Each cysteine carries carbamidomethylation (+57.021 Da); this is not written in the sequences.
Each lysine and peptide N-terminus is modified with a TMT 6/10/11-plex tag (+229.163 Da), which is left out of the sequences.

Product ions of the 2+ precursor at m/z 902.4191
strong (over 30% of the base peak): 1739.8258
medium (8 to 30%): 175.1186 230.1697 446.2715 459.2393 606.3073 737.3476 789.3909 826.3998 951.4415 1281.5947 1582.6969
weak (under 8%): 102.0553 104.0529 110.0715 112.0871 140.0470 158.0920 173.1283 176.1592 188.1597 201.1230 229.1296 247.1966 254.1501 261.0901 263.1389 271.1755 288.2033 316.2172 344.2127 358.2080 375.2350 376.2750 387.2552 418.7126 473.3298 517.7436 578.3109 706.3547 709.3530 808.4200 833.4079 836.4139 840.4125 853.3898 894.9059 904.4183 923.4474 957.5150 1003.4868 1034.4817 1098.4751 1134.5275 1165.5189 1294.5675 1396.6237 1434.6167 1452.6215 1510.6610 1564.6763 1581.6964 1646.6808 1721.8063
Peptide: NDFMVDM[+15.9949]MEASLR
Estimated probability: 99%
Modified residues: oxidation on M7
Formula: C72[13C]4H123N18[15N]O25S3
Calculated mass: 1802.8204 Da
Precursor error: +1.8 ppm
Matched intensity: 53%
Bond coverage: 11 of 12
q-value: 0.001
Organism: Nematostella vectensis
Order not shown by the fragments: M8-E9
Fragment matches:
- y1+, 175.1186
- y2+, 288.2033
- y3+, 375.2350
- y4+, 446.2715
- y6+, 706.3547
- y7+, 853.3898
- b1+, 344.2127
- b2+, 459.2393
- b3+, 606.3073
- b4+, 737.3476
- b5+, 836.4139
- b6+, 951.4415
- b7+, 1098.4751
- y1-NH3+, 158.0920
- y2-NH3+, 271.1755
- y3-NH3+, 358.2080
- y7-CH4SO+, 789.3909
- y8-CH4SO+, 904.4183
- y9-CH4SO+, 1003.4868
- y10-CH4SO+, 1134.5275
- y11-CH4SO+, 1281.5947
- y12-CH4SO+, 1396.6237
- b7-CH4SO+, 1034.4817
- b8-CH4SO+, 1165.5189
- b9-CH4SO+, 1294.5675
- b11-CH4SO+, 1452.6215
- a1+, 316.2172
- a3+, 578.3109
- a4+, 709.3530
- a5+, 808.4200
- a6+, 923.4474
- immonium E, 102.0553
- immonium M, 104.0529
- immonium R-NH3, 112.0871
- whole tag, 230.1697

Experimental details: The specimen is from Nematostella vectensis. Conditions of this sample: material: decellularized mesoglea (extracellular matrix). The peptides come from proteins digested with trypsin. Data were collected on Q Exactive.